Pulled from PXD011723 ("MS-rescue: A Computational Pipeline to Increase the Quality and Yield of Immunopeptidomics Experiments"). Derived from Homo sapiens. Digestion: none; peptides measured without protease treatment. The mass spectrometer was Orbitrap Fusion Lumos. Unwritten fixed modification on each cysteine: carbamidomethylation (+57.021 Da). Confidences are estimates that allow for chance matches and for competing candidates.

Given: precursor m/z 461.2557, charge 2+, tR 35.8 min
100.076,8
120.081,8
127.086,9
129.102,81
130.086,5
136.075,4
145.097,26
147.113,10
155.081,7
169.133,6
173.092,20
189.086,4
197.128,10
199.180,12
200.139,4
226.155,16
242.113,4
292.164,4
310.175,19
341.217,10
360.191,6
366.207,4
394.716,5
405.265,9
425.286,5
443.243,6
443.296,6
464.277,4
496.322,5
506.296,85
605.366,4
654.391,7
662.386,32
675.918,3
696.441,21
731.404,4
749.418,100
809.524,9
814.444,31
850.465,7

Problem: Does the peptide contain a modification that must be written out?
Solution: Negative.

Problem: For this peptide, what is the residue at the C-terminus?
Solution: K = lysine.

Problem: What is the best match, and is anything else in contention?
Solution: ATSGVPVYK (99%)

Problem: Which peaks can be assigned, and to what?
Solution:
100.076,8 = unknown
120.081,8 = unknown
127.086,9 = unknown
129.102,81 = y1-H2O
130.086,5 = y1-NH3
136.075,4 = imm. Y
145.097,26 = a2
147.113,10 = y1
155.081,7 = b2-H2O
169.133,6 = VP-CO internal
173.092,20 = b2
189.086,4 = TS internal
197.128,10 = VP internal
199.180,12 = unknown
200.139,4 = unknown
226.155,16 = unknown
242.113,4 = b3-H2O
292.164,4 = y2-H2O
310.175,19 = y2
341.217,10 = unknown
360.191,6 = PVY internal
366.207,4 = y7-H2O(2+)
394.716,5 = unknown
405.265,9 = unknown
425.286,5 = unknown
443.243,6 = unknown
443.296,6 = unknown
464.277,4 = unknown
496.322,5 = unknown
506.296,85 = y4
605.366,4 = y5
654.391,7 = unknown
662.386,32 = y6
675.918,3 = unknown
696.441,21 = unknown
731.404,4 = y7-H2O
749.418,100 = y7
809.524,9 = unknown
814.444,31 = unknown
850.465,7 = y8